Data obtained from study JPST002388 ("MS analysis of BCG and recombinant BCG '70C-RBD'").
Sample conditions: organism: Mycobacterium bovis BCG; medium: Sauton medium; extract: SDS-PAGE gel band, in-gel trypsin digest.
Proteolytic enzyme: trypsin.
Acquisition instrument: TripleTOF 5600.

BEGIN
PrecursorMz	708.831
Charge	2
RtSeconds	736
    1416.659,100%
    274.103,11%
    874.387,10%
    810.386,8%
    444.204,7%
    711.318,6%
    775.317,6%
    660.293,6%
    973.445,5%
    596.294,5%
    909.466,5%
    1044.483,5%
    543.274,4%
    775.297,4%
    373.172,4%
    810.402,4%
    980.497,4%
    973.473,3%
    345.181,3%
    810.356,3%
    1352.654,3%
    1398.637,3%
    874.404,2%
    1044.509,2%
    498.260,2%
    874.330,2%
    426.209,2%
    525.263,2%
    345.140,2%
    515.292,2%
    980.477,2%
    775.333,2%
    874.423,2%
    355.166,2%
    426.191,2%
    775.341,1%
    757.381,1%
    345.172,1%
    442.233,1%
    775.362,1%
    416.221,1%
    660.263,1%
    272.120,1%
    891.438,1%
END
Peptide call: TGDVAVVDGSGM[Oxidation]HR
ID confidence: fairly high, 90%
Alternatives: nothing close
Bond coverage: 6 of 13
Observed mass: 1415.647 Da
Stretches of unproven order: T1-D3, G9-R14
What each peak is:
  272.120 internal GDV
  274.103 b3
  345.181 a4
  355.166 b4-H2O
  373.172 b4
  416.221 a5
  426.191 b5-H2O
  444.204 b5
  525.263 b6-H2O
  543.274 b6
  596.294 y6-CH4SO
  660.293 y6
  711.318 y7-CH4SO
  757.381 b8
  775.317 y7
  810.386 y8-CH4SO
  874.387 y8
  909.466 y9-CH4SO
  973.445 y9
  980.497 y10-CH4SO
  1044.483 y10
  1416.659 parent